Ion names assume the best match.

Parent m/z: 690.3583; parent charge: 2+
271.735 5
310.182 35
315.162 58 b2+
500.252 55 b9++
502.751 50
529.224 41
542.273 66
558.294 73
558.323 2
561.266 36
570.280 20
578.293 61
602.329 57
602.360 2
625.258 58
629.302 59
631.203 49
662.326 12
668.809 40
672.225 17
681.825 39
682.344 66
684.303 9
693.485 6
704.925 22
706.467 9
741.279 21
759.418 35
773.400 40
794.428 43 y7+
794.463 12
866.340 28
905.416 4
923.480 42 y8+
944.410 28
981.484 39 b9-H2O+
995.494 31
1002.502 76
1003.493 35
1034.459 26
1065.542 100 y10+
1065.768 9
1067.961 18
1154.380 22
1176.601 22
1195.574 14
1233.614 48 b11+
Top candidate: KE(cam)AAENSLVAYK (35%); else K(cam)EAAENSLVAYK (5%); else (cam)-KEAAENSLVAYK (5%)

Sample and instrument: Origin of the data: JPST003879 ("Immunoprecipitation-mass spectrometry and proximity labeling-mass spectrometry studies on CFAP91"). The sample was obtained from Mus musculus. Experimental condition: method: nanoLC-MS/MS, timsTOF Pro. The proteins underwent trypsin digestion.